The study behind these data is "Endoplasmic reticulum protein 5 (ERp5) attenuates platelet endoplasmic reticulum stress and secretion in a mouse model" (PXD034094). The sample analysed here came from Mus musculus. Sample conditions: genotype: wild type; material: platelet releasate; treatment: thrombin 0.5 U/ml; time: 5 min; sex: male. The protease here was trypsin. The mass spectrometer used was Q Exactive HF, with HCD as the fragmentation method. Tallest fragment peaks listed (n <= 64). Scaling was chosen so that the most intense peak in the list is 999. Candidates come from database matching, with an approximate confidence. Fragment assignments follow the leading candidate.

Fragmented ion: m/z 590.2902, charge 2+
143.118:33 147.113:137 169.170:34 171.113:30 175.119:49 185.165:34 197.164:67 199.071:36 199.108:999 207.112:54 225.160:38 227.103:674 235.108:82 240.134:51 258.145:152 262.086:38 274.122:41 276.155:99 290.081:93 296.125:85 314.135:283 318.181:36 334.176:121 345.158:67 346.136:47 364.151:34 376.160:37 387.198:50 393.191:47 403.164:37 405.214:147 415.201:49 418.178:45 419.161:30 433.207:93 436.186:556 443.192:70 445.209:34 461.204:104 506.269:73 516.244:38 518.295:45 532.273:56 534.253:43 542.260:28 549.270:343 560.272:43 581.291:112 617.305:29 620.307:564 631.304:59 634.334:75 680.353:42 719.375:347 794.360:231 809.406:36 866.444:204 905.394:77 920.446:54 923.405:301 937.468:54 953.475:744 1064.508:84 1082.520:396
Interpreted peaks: 147.113 y1 +K, 276.155 y2 +E, 436.186 y3 +C[Carbamidomethyl], 549.270 y4 +L, 620.307 y5 +A, 719.375 y6 +V, 866.444 y7 +F, 953.475 y8 +S, 1082.520 y9 +E, 227.103 b2 +PE, 314.135 b3 +S, 461.204 b4 +F, 560.272 b5 +V, 631.304 b6 +A, 258.145 y2-H2O, 418.178 y3-H2O, 419.161 y3-NH3, 1064.508 y9-H2O, 296.125 b3-H2O, 443.192 b4-H2O, 542.260 b5-H2O, 199.108 a2, 433.207 a4, 532.273 a5, 143.118 internal VA-CO, 171.113 internal VA, 207.112 internal SF-CO, 235.108 internal SF, 262.086 internal C[Carbamidomethyl]E-CO, 274.122 internal LC[Carbamidomethyl], 290.081 internal C[Carbamidomethyl]E, 318.181 internal FVA, 334.176 internal SFV, 345.158 internal ALC[Carbamidomethyl], 364.151 internal ESF, 403.164 internal LC[Carbamidomethyl]E, 405.214 internal SFVA
Interpretation: PESFVALC[Carbamidomethyl]EK
Match confidence: near certain, 99%
Mods: carbamidomethylation on C8; Calculated mass: 1178.5642 Da; Precursor mass error: +1.4 ppm; Bond coverage: 9 of 9; Protein: von Willebrand factor (Vwf, Q8CIZ8); Location: 243-252